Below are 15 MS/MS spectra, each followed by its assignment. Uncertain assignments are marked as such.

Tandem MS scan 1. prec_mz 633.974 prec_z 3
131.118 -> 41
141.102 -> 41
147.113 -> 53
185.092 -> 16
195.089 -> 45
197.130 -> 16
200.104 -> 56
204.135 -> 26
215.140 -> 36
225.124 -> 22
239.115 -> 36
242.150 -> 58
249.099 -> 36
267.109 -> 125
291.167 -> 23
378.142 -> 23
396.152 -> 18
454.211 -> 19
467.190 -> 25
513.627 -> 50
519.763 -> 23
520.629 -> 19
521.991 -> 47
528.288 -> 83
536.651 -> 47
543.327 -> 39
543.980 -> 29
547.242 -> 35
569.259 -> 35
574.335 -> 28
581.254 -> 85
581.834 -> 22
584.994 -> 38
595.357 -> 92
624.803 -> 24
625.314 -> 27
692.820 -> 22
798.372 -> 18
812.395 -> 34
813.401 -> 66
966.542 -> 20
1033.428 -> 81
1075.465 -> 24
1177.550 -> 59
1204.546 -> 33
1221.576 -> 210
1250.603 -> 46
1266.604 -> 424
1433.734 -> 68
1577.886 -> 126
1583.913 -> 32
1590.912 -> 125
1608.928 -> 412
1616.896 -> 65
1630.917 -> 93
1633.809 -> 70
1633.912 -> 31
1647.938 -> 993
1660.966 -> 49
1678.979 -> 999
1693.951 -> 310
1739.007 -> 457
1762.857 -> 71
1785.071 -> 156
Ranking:
1. HEEAPGH[Carbamidomethyl]RPTTNPNASK - 0.35
Ion assignments: 147.113 y1 | 239.115 a2 | 249.099 b2-H2O | 267.109 b2 | 378.142 b3-H2O | 396.152 b3 | 467.190 b4 | 692.820 b12++ | 798.372 b14++ | 1433.734 y13 | 1633.809 y15 | 1762.857 y16

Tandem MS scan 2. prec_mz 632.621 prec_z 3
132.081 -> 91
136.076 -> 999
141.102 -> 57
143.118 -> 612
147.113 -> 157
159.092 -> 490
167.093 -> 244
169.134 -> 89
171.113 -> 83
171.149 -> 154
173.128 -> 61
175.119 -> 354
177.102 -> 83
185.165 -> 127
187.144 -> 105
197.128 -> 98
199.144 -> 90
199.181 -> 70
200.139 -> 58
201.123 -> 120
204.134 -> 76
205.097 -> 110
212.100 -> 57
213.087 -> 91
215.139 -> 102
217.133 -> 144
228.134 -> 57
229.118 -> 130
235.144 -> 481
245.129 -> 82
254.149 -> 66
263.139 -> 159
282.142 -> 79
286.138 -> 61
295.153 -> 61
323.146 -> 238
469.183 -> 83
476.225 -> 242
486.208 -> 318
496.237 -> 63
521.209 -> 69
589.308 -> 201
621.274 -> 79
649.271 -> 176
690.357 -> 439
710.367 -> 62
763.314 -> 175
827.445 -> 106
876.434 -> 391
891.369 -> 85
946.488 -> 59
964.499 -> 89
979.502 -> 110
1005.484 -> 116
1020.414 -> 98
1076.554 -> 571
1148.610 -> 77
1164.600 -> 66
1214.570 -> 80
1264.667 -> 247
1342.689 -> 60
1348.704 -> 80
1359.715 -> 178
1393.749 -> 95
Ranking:
1. [Carbamidomethyl]-HQYYNQEWTLWDR - 0.65
2. H[Carbamidomethyl]QYYNQEWTLWDR - 0.10
These differ only in where the modification sits.
Ion assignments for the first candidate: 136.076 imm. Y | 159.092 imm. W | 167.093 a1 | 175.119 y1 | 187.144 internal TL-CO | 197.128 internal TL-H2O | 215.139 internal TL | 323.146 b2 | 469.183 b3-NH3 | 476.225 y3 | 486.208 b3 | 589.308 y4 | 621.274 a4 | 649.271 b4 | 690.357 y5 | 763.314 b5 | 876.434 y6 | 891.369 b6 | 1005.484 y7 | 1020.414 b7

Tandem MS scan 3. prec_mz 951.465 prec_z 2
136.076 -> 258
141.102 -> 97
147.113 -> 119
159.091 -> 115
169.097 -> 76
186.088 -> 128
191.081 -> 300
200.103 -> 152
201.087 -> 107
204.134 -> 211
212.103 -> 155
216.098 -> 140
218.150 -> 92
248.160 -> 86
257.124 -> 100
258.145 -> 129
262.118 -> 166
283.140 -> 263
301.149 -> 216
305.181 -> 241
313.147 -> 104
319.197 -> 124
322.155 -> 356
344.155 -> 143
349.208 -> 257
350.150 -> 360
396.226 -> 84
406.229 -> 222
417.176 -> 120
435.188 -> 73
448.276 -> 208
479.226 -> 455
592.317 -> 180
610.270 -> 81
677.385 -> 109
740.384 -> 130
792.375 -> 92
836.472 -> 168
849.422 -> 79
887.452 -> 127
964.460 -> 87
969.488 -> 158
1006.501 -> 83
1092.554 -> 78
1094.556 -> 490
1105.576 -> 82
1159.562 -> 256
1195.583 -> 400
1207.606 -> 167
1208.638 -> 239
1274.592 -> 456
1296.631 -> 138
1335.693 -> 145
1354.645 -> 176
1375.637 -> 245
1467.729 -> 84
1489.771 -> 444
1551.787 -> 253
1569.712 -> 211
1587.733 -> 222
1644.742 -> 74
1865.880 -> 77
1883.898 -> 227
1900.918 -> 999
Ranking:
1. FNLTETPEPDIHQGFR picked at isotope +1 - 0.60
Ion assignments: 262.118 b2 | 740.384 y6-NH3 | 969.488 y8 | 1195.583 y10 | 1296.631 y11 | 1900.918 parent

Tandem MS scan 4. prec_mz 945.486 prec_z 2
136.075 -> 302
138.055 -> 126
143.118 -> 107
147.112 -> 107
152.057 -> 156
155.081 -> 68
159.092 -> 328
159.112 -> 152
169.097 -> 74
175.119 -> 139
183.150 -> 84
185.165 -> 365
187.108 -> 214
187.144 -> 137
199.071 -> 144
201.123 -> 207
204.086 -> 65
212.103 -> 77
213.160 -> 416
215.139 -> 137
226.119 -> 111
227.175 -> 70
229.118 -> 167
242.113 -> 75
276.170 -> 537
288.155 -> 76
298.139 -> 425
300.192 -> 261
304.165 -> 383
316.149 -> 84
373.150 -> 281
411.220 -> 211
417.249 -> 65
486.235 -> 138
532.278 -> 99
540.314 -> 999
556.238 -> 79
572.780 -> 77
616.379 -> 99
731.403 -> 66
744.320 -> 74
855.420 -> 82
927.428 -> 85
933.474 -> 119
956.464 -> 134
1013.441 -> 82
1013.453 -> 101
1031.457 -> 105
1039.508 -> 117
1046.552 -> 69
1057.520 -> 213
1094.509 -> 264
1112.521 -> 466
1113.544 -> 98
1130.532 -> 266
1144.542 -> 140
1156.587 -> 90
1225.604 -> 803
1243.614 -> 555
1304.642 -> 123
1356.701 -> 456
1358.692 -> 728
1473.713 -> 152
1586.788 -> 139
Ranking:
1. [Carbamidomethyl]-VFLDPNTLSDDGTVALR - 0.70
Ion assignments: 175.119 y1 | 276.170 a2 | 298.139 internal LSD-H2O | 304.165 b2 | 316.149 internal LSD | 417.249 b3 | 532.278 b4 | 616.379 y6 | 731.403 y7 | 933.474 y9 | 1046.552 y10 | 1243.614 y12-H2O | 1358.692 y13 | 1473.713 y14 | 1586.788 y15

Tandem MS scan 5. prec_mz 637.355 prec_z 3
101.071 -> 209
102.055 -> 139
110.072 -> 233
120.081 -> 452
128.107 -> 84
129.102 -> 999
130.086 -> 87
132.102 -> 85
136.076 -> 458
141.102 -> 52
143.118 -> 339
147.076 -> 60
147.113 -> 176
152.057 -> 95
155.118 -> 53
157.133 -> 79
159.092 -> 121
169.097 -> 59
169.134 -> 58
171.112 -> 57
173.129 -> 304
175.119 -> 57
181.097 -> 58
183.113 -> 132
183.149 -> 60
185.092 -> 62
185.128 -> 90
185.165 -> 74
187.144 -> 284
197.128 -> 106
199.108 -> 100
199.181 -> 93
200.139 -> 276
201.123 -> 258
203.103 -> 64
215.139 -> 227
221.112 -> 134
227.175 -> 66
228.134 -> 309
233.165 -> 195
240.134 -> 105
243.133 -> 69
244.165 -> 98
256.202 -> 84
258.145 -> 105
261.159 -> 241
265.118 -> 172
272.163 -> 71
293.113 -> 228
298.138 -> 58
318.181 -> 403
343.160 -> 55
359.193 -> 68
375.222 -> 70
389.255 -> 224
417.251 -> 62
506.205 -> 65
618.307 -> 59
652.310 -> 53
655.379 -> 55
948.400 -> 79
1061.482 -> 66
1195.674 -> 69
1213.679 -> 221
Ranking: none found

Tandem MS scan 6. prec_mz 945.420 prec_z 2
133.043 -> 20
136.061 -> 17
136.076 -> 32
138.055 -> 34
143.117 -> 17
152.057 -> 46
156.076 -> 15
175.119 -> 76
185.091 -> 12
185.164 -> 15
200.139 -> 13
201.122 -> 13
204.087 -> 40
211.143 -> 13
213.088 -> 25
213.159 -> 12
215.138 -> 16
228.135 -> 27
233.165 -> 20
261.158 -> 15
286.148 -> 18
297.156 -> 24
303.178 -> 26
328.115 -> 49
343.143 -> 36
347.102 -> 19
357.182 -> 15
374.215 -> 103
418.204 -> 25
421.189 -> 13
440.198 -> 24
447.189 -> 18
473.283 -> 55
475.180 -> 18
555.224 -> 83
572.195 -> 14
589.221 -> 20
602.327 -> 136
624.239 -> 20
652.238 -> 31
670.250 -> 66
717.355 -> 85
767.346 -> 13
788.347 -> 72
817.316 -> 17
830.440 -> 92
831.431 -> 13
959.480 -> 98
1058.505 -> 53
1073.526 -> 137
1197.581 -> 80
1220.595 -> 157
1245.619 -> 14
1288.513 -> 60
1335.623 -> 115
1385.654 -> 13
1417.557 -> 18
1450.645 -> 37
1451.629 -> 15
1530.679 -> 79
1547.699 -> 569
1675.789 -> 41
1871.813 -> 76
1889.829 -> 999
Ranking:
1. C[Pyro-carbamidomethyl]AKPDDFNELDEVAQR - 0.75
Ion assignments: 175.119 y1 | 185.091 internal PD-CO | 200.139 internal AK | 213.088 internal PD | 286.148 y2-NH3 | 303.178 y2 | 328.115 internal PDD | 343.143 b3 | 374.215 y3 | 440.198 b4 | 473.283 y4 | 475.180 internal PDDF | 555.224 b5 | 602.327 y5 | 652.238 b6-H2O | 670.250 b6 | 717.355 y6 | 817.316 b7 | 830.440 y7 | 959.480 y8 | 1073.526 y9 | 1220.595 y10 | 1288.513 b11 | 1335.623 y11 | 1417.557 b12 | 1450.645 y12 | 1530.679 y13-NH3 | 1547.699 y13 | 1675.789 y14 | 1889.829 parent

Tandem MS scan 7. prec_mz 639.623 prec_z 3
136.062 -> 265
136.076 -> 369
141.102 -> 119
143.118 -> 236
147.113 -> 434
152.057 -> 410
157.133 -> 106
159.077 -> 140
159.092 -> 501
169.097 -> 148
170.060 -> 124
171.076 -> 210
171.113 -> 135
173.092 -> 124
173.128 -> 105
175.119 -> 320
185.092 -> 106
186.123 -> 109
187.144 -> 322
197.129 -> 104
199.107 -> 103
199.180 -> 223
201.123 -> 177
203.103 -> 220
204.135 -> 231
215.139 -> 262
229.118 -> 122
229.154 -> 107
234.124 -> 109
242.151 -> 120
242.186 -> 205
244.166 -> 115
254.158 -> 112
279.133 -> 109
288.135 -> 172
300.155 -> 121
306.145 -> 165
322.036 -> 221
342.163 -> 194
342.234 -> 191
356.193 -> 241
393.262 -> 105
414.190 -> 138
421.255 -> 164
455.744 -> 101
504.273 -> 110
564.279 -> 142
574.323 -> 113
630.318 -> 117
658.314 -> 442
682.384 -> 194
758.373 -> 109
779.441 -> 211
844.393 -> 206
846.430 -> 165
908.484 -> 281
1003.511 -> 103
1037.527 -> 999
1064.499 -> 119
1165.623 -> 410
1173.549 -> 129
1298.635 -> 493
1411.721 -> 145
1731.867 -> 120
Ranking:
1. RPC[Carbamidomethyl]PFWAEDGHC[Carbamidomethyl]SIK[Carbamidomethyl] - 0.30
Ion assignments: 159.092 imm. W | 186.123 y1-H2O | 204.135 y1 | 254.158 b2 | 342.163 y5-H2O++ | 414.190 b3 | 564.279 y4 | 630.318 a5 | 658.314 b5 | 758.373 y6 | 844.393 b6

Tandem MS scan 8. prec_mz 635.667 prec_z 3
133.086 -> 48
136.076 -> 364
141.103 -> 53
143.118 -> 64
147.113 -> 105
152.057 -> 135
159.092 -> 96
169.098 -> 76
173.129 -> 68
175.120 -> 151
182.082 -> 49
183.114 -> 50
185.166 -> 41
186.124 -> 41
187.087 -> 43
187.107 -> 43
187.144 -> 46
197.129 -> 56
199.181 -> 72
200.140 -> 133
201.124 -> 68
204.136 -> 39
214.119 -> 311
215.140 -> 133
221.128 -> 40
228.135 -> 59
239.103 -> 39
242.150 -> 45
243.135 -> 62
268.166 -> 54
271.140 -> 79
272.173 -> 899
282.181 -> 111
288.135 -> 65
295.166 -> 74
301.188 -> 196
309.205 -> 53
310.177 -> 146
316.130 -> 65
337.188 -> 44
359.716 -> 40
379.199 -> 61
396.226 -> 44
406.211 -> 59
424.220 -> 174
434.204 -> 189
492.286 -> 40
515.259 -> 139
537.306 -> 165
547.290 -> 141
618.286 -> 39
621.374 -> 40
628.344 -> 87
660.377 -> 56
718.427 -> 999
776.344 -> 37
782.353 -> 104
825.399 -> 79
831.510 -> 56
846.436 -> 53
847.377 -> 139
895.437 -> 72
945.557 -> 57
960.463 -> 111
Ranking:
1. [Carbamidomethyl]-VGGYILGEFGNLIAGDPR - 0.75
Ion assignments: 136.076 imm. Y | 175.120 y1 | 186.124 a2 | 214.119 b2 | 242.150 internal IAG | 271.140 b3 | 272.173 y2 | 406.211 a4 | 434.204 b4 | 515.259 y5 | 547.290 b5 | 628.344 y6 | 660.377 b6 | 846.436 b8

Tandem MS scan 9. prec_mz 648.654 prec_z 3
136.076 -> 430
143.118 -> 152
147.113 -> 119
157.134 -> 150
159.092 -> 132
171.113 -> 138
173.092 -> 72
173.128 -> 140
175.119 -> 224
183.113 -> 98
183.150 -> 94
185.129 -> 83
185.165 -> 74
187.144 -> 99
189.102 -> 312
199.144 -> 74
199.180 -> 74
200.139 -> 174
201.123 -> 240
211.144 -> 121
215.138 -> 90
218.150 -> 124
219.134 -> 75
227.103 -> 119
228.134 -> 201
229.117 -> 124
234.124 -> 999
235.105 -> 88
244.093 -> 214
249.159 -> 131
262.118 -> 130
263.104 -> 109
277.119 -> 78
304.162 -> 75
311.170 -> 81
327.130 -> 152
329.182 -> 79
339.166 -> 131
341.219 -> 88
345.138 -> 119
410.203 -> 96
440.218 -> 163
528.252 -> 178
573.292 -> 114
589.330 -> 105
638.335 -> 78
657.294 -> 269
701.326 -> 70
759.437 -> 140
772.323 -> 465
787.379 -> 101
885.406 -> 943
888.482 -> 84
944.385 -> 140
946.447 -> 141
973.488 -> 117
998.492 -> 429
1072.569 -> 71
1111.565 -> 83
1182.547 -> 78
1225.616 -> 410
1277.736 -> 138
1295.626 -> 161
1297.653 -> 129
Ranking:
1. [Carbamidomethyl]-GFDQTINLILDESHER - 0.70
Ion assignments: 175.119 y1 | 187.144 internal TI-CO | 200.139 internal IN-CO | 201.123 internal LD-CO | 215.138 internal TI | 228.134 internal IN | 229.117 internal LD | 234.124 a2 | 244.093 internal DQ | 262.118 b2 | 263.104 internal FD | 304.162 y2 | 311.170 internal TIN-H2O | 327.130 internal DQT-H2O | 329.182 internal TIN | 341.219 internal INL | 345.138 internal DQT | 528.252 y4 | 657.294 y5 | 701.326 b6-H2O | 772.323 y6 | 885.406 y7 | 998.492 y8 | 1111.565 y9 | 1225.616 y10

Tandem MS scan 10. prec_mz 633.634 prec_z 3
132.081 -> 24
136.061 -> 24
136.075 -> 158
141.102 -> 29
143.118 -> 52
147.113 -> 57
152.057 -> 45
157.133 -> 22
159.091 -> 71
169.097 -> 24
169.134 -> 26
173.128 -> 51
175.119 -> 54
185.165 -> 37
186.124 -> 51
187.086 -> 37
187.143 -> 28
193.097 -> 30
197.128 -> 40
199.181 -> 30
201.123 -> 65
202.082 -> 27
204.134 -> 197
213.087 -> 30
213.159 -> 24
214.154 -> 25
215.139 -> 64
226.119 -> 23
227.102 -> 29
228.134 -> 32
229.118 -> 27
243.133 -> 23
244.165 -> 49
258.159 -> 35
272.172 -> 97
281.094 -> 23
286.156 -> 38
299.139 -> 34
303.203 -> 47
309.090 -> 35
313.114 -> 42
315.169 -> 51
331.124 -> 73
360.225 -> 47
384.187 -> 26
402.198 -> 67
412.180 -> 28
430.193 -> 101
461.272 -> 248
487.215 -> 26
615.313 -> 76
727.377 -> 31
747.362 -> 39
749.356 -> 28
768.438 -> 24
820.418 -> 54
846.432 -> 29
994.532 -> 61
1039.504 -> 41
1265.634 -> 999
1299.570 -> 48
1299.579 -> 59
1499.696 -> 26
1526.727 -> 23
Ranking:
1. VWNSIYEENC[Carbamidomethyl]FK[Carbamidomethyl]PR - 0.35
Ion assignments: 136.075 imm. Y | 159.091 imm. W | 175.119 y1 | 258.159 a2 | 272.172 y2 | 286.156 b2 | 747.362 y5-NH3 | 1299.579 y9 | 1499.696 y11

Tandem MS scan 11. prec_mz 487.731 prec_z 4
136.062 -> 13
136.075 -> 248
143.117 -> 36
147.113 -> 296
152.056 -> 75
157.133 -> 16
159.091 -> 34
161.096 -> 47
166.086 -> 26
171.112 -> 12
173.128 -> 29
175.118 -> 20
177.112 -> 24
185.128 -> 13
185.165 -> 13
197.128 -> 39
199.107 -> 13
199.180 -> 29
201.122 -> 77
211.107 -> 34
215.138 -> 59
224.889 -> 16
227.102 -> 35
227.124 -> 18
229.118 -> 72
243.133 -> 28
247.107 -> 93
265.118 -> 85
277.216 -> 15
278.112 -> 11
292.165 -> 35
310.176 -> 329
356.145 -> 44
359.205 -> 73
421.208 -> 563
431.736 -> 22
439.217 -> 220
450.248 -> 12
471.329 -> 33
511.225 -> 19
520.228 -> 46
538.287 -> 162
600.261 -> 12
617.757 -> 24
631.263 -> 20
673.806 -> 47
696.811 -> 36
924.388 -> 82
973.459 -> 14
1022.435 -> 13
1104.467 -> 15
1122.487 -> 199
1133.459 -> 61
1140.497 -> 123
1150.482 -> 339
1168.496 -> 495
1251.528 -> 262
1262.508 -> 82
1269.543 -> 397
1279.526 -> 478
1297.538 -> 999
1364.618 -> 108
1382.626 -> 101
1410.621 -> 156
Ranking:
1. EISLWFQPEELVEYK with a calcium ion in place of two protons (+37.947 Da); the site is not settled - 0.40
Ion assignments: 136.075 imm. Y | 147.113 y1 | 159.091 imm. W | 173.128 internal IS-CO | 199.107 internal PE-CO | 201.122 internal IS | 211.107 y3-H2O++ | 215.138 internal EL-CO | 227.102 internal PE | 229.118 internal VE | 243.133 internal EL | 292.165 y2-H2O | 310.176 y2 | 356.145 internal PEE | 421.208 y3-H2O | 439.217 y3 | 538.287 y4 | 924.388 b7-H2O | 1022.435 b8-NH3 | 1140.497 a9 | 1150.482 b9-H2O | 1168.496 b9 | 1269.543 a10 | 1279.526 b10-H2O | 1297.538 b10 | 1382.626 a11 | 1410.621 b11

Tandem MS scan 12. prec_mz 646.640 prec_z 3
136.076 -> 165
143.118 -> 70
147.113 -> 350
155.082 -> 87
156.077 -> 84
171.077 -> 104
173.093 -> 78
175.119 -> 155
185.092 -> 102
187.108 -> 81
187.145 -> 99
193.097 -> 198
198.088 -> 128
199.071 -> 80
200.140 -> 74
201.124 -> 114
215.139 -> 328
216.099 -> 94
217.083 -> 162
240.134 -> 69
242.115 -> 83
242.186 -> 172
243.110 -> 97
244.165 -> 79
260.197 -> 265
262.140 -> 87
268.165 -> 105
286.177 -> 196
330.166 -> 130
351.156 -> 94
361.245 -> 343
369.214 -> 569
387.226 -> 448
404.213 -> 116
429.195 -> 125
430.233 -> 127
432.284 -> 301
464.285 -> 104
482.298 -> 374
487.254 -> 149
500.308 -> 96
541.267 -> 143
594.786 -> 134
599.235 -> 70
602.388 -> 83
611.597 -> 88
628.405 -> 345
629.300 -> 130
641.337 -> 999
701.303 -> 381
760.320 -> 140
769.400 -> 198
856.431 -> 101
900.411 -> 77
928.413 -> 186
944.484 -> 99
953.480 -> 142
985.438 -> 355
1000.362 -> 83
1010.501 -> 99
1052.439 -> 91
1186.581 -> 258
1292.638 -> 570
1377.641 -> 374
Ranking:
1. SGDRGETGPAGPSGAP[Oxidation]GPAGAR - 0.25
2. SGDRGETGPAGPSGAPGP[Oxidation]AGAR - 0.10
These differ only in where the modification sits.
Ion assignments for the first candidate: 175.119 y1 | 198.088 internal SGA-H2O | 216.099 internal SGA | 242.115 internal GPS | 429.195 b9++ | 541.267 y13++ | 641.337 y7 | 760.320 b8 | 769.400 y9 | 856.431 y10 | 900.411 a10 | 928.413 b10 | 953.480 y11 | 985.438 b11 | 1010.501 y12

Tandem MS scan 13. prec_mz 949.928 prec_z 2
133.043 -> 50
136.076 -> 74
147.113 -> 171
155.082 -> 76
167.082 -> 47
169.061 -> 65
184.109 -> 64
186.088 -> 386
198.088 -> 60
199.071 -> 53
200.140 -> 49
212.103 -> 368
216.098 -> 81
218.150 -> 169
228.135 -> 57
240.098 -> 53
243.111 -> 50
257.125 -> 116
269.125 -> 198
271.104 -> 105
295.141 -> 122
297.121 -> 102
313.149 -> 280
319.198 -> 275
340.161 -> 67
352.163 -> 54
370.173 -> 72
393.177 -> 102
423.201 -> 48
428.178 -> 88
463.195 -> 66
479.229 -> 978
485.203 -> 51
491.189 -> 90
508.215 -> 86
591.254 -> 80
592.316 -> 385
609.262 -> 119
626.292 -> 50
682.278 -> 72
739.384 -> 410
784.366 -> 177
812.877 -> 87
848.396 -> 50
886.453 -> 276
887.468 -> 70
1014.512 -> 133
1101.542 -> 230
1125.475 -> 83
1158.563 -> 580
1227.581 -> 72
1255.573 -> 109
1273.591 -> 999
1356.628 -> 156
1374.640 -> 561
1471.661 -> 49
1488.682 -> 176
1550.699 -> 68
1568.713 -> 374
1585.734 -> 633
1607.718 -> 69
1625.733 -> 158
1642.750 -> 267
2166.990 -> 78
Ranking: not identified

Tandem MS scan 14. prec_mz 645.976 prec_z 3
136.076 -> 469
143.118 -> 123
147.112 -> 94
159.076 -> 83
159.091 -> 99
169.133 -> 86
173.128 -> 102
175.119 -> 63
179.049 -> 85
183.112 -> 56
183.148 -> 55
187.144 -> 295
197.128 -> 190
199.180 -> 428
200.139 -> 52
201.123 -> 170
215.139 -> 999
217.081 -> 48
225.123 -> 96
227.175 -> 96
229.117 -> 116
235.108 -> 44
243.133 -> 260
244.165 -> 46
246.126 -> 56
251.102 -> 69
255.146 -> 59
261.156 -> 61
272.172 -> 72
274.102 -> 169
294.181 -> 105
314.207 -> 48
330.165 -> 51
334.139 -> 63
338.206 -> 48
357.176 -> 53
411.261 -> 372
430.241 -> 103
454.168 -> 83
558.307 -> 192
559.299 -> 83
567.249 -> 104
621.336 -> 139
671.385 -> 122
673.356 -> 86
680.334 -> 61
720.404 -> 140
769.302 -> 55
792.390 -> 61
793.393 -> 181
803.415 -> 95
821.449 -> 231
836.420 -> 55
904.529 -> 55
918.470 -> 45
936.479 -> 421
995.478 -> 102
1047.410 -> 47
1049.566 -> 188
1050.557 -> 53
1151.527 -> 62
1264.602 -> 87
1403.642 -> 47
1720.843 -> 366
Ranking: unidentified

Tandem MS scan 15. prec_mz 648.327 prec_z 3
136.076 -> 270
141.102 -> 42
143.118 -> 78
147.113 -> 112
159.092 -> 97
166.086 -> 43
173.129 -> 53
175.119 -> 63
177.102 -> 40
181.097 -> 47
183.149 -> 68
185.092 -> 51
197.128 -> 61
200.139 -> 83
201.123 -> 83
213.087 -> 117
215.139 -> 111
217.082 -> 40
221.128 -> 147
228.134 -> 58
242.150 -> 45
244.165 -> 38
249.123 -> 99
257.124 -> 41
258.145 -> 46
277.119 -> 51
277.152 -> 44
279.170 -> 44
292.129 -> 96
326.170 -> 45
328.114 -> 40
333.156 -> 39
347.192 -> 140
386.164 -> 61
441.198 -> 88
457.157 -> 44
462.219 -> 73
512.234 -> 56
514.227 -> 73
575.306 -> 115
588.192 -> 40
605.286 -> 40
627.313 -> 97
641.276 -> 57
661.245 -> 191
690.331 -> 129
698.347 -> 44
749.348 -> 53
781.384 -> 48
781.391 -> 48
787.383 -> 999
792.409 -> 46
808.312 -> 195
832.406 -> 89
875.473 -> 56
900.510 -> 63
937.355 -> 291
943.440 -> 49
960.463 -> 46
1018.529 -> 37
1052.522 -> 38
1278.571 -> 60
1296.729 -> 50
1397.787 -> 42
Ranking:
1. [Carbamidomethyl]-AQEQLATALQNLEEAEK - 0.75
Ion assignments: 147.113 y1 | 257.124 b2 | 258.145 y2-H2O | 347.192 y3 | 386.164 b3 | 514.227 b4 | 605.286 y5 | 627.313 b5 | 698.347 b6 | 781.384 b7-H2O | 832.406 y7 | 943.440 y8-NH3 | 960.463 y8

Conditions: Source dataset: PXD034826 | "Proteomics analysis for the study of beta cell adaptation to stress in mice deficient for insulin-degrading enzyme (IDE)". The sample was obtained from Mus musculus. The study asks how deficiency of insulin-degrading enzyme (IDE) affects protein homeostasis and the unfolded protein response in pancreatic beta cells. Islets from three IDE knockout and three wild-type non-obese diabetic (NOD) mice were compared by label-free proteomics, each sample injected three times. The protease here was trypsin. Measurements were performed with timsTOF as the instrument. Fragments with a clear isotope pattern were recalculated as singly charged ions.